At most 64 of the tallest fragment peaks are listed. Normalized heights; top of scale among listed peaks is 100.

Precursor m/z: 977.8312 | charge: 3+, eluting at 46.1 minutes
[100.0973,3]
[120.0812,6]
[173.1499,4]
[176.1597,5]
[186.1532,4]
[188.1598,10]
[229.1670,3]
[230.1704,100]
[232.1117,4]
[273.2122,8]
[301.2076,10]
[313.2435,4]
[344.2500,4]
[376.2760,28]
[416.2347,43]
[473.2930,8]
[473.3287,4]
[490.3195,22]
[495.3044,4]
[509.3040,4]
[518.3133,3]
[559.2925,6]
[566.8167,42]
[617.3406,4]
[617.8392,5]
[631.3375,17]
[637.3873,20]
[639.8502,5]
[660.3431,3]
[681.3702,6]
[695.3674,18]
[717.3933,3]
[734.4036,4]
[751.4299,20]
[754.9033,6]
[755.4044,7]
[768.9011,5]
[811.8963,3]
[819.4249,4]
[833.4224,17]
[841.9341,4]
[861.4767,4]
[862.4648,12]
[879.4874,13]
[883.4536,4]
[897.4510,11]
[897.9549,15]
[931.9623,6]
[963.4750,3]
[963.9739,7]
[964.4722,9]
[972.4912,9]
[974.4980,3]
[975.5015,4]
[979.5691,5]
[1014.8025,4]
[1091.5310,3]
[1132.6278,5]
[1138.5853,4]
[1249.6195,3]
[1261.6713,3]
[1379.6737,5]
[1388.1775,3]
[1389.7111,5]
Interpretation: [+229.1629]-ADE[+14.0157]TK[+229.1629]DEQFEQC[+57.0215]VQNFNK[+229.1629] [strong, 90%]
Theoretical neutral mass: 2930.4689 Da | Precursor mass error: +1.0 ppm | Share of listed intensity explained: 73% | Cleavages seen: 16 of 17 | Order not shown by the fragments: C12-V13
Fragment annotation:
[100.0973,3] unassigned
[120.0812,6] imm F
[173.1499,4] unassigned
[176.1597,5] unassigned
[186.1532,4] unassigned
[188.1598,10] unassigned
[229.1670,3] unassigned
[230.1704,100] tag ion
[232.1117,4] unassigned
[273.2122,8] a1+
[301.2076,10] b1+
[313.2435,4] unassigned
[344.2500,4] unassigned
[376.2760,28] y1+
[416.2347,43] b2+
[473.2930,8] y2-NH3+
[473.3287,4] unassigned
[490.3195,22] y2+
[495.3044,4] unassigned
[509.3040,4] b5++
[518.3133,3] unassigned
[559.2925,6] b3+
[566.8167,42] b6++
[617.3406,4] unassigned
[617.8392,5] unassigned
[631.3375,17] b7++
[637.3873,20] y3+
[639.8502,5] unassigned
[660.3431,3] b4+
[681.3702,6] unassigned
[695.3674,18] b8++
[717.3933,3] DE[+14.0157]TK[+229.1629] internal
[734.4036,4] y4-NH3+
[751.4299,20] y4+
[754.9033,6] unassigned
[755.4044,7] unassigned
[768.9011,5] b9++
[811.8963,3] unassigned
[819.4249,4] unassigned
[833.4224,17] b10++
[841.9341,4] unassigned
[861.4767,4] unassigned
[862.4648,12] y5-NH3+
[879.4874,13] y5+
[883.4536,4] unassigned
[897.4510,11] b11++
[897.9549,15] b11++ 13C
[931.9623,6] unassigned
[963.4750,3] unassigned
[963.9739,7] unassigned
[964.4722,9] unassigned
[972.4912,9] unassigned
[974.4980,3] unassigned
[975.5015,4] unassigned
[979.5691,5] unassigned
[1014.8025,4] unassigned
[1091.5310,3] unassigned
[1132.6278,5] b6+
[1138.5853,4] y7+
[1249.6195,3] y8-NH3+
[1261.6713,3] b7+
[1379.6737,5] unassigned
[1388.1775,3] unassigned
[1389.7111,5] unassigned

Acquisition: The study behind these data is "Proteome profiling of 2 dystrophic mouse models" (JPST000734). The sample analysed here came from Mus musculus. Proteins were digested with trypsin. Instrument: Q Exactive (fragmentation by HCD).